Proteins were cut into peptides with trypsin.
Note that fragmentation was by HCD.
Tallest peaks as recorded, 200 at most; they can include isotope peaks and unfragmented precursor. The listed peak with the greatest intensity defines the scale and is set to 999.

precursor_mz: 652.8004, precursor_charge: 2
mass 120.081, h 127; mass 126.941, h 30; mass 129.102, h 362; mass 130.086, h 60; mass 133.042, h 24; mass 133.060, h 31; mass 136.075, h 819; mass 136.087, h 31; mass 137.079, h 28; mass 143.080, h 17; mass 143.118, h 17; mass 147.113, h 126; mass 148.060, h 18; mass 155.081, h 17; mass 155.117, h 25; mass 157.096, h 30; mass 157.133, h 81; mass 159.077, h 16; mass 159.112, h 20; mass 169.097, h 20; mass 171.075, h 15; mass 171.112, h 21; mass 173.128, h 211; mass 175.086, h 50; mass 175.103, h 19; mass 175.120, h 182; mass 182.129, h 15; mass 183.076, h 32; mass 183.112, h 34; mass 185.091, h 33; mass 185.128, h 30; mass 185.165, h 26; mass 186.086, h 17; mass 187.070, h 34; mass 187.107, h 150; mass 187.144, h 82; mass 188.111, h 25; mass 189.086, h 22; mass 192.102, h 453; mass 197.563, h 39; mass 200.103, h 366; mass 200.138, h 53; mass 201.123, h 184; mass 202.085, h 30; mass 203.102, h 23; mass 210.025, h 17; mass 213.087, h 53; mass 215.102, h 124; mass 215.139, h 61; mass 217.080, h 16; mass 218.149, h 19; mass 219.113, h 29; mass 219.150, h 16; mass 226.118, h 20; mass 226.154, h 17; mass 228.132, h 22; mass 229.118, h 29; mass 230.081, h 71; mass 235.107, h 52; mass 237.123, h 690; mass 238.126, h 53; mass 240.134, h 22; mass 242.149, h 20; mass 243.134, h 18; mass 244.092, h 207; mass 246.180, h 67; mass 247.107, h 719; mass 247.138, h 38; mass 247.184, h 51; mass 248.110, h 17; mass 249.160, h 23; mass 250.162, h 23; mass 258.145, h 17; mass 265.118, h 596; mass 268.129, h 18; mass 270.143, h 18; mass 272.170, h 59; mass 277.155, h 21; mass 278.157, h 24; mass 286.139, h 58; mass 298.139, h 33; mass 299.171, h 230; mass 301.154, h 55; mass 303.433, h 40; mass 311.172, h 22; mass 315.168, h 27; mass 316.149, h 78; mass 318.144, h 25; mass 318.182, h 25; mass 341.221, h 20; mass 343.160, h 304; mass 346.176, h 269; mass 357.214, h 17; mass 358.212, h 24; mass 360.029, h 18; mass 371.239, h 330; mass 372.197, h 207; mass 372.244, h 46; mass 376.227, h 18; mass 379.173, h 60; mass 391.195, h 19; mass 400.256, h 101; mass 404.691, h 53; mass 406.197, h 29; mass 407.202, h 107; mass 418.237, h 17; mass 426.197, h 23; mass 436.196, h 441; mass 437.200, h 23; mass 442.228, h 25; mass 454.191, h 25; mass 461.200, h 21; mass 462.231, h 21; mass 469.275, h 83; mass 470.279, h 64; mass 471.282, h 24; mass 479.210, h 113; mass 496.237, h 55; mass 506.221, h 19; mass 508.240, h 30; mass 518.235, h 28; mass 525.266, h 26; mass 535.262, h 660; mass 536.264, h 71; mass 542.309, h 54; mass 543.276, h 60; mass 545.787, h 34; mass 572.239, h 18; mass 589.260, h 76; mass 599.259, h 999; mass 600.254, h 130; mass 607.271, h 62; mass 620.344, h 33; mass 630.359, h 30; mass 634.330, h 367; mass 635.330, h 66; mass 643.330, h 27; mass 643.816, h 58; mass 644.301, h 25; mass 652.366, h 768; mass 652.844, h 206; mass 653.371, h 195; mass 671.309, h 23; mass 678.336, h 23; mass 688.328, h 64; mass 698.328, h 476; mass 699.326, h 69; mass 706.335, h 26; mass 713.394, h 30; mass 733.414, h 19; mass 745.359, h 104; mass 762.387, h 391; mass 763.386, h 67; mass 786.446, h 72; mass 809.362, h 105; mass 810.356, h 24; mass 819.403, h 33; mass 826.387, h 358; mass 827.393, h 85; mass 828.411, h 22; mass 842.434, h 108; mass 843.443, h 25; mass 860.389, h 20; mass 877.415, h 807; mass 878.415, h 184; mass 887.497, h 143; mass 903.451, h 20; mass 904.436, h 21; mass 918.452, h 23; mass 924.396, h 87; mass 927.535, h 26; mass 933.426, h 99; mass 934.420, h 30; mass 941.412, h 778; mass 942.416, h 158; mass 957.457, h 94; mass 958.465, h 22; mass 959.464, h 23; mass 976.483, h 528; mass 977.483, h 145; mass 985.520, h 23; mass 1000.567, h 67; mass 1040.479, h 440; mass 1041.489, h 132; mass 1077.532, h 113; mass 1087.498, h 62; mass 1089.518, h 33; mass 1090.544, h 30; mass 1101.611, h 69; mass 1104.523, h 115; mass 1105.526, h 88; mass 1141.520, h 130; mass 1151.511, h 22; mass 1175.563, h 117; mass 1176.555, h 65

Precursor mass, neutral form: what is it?
1303.586 Da, calculated as (m/z − 1.00728) × 2.

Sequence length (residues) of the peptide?
Length: 11 residues.

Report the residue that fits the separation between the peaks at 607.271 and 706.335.
Subtraction gives 99.064, which matches the residue mass of valine (V) (99.068).

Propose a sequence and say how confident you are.
YTVDQVYGGM(+15.99)R
Probability: 99%

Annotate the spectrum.
Y immonium = 136.075, Y immonium 13C = 137.079, TV-CO internal = 173.128, y1 = 175.120, TV-H2O internal = 183.112, VD-CO internal = 187.107, VD-CO internal 13C = 188.111, QV-CO internal = 200.138, TV internal = 201.123, VD internal = 215.102, QV internal = 228.132, a2 = 237.123, a2 13C = 238.126, DQ internal = 244.092, b2-H2O = 247.107, b2-H2O 13C = 248.110, b2 = 265.118, TVD-H2O internal = 298.139, TVD internal = 316.149, VDQ internal = 343.160, b3-H2O = 346.176, y4-CH4SO = 372.197, y3 = 379.173, QVY internal = 391.195, y4 = 436.196, y4 13C = 437.200, VDQV internal = 442.228, b4-H2O = 461.200, b4 = 479.210, DQVY internal = 506.221, y5-CH4SO = 535.262, y5-CH4SO 13C = 536.264, b5-H2O = 589.260, y5 = 599.259, b5 = 607.271, y6-CH4SO = 634.330, y6-CH4SO 13C = 635.330, b6-H2O = 688.328, y6 = 698.328, y6 13C = 699.326, b6 = 706.335, y7-CH4SO = 762.387, y7-CH4SO 13C = 763.386, y7-NH3 = 809.362, y7 = 826.387, y7 13C = 827.393, y8-CH4SO = 877.415, y8-CH4SO 13C = 878.415, y8 = 941.412, y8 13C = 942.416, y9-CH4SO = 976.483, y9-CH4SO 13C = 977.483, y9 = 1040.479, y9 13C = 1041.489, y10-CH4SO = 1077.532, y10 = 1141.520

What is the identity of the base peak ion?
The signal at m/z 599.259 corresponds to y5, namely the last 5 residues (YGGMR), charge 1+.

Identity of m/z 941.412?
The peak at m/z 941.412 belongs to y8, i.e. the last 8 residues (DQVYGGMR), charge 1+.

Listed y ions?
y1, y3, y4, y5, y6, y7, y8, y9 and y10.

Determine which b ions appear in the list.
b2, b4, b5 and b6.